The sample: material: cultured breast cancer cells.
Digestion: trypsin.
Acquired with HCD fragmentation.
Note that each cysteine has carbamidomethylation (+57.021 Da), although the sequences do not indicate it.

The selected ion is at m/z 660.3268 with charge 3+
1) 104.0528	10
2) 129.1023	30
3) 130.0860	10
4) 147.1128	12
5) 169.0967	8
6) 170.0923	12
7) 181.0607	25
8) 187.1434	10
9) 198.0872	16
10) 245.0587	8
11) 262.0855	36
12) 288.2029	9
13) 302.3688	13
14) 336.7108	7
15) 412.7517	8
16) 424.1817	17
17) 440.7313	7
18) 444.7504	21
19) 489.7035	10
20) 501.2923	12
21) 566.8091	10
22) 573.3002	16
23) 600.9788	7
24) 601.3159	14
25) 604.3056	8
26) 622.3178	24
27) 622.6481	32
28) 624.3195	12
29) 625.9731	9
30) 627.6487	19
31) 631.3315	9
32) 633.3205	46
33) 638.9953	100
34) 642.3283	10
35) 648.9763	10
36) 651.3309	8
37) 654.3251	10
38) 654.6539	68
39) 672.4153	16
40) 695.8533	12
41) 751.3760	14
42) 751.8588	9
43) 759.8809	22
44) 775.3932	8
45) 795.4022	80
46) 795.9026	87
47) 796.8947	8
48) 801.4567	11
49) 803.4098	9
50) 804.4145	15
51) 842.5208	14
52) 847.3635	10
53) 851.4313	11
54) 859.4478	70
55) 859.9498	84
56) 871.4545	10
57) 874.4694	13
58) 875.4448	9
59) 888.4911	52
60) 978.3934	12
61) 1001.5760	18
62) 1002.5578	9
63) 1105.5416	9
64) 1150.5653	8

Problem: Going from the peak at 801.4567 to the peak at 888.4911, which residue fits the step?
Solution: The gap is 87.0344, which matches serine (S), residue mass 87.0320.

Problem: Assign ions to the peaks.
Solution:
y1: 147.11
y5: 672.42
y5(2+): 336.71
y6: 801.46
y7: 888.49
y7(2+): 444.75
y8: 1001.58
y8(2+): 501.29
y9(2+): 566.81
y10(2+): 631.33
y11(2+): 695.85
y12(2+): 759.88
y13(2+): 795.40
y14(2+): 859.45
y14(3+): 573.30
b2: 262.09
b7: 847.36
b7(2+): 424.18
b8: 978.39
b8(2+): 489.70
y1-H2O: 129.10
y1-NH3: 130.09
y7-NH3: 871.45
y12-NH3(2+): 751.38
b2-CH4SO: 198.09
b2-NH3: 245.06
p-CH4SO(3+): 639.00
p-H2O(3+): 654.33
p-NH3(3+): 654.65
Imm-M: 104.05
y13(2+) 13C: 795.90
y14(2+) 13C: 859.95

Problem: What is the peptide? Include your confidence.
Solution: NM(ox)KAQEEMISELRQQK
Match confidence: secure